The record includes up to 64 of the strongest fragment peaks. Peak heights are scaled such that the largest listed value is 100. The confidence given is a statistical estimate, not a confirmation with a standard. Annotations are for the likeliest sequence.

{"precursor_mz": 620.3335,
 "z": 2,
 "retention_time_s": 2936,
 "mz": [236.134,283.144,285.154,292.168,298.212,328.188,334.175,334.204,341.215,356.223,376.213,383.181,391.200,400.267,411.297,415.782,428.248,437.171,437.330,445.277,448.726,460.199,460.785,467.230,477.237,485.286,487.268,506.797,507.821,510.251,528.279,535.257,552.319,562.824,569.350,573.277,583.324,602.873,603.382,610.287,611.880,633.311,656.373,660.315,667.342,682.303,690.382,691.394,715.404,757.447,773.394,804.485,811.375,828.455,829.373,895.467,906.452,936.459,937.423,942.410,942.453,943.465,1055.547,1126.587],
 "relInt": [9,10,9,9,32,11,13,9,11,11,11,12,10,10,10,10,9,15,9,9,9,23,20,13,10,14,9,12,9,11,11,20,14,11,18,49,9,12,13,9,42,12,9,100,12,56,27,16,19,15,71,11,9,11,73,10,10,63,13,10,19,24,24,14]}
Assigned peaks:
mz,ion
682.303,y6
829.373,y7 +F
942.453,y8 +L
1055.547,y9 +L
528.279,y9(2+)
1126.587,y10 +A
298.212,b3 +IAL
411.297,b4 +L
811.375,y7-H2O
Best candidate: IALLFYADGEK
Confidence: 0.99
Also possible: nothing close
PTMs: none; Molecular formula: C59H90N12O17; Calculated monoisotopic mass: 1238.6547 Da; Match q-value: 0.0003; Protein match: Large ribosomal subunit protein uL2 (rplB, A0A5C6KWW5); Observed mass: 1238.652 Da

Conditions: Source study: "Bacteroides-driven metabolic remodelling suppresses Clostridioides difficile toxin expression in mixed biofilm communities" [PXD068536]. The origin of the sample is Phocaeicola dorei CL02T00C15. The study asks how Bacteroides species change Clostridioides difficile toxin expression in mixed biofilms. Proteomics compares Phocaeicola (Bacteroides) dorei biofilms grown alone with biofilms co-cultured with C. difficile, three biological replicates each. Sample details: strain: CL02T00C15; medium: SAB+ broth. Digestion: trypsin. Run on timsTOF Pro.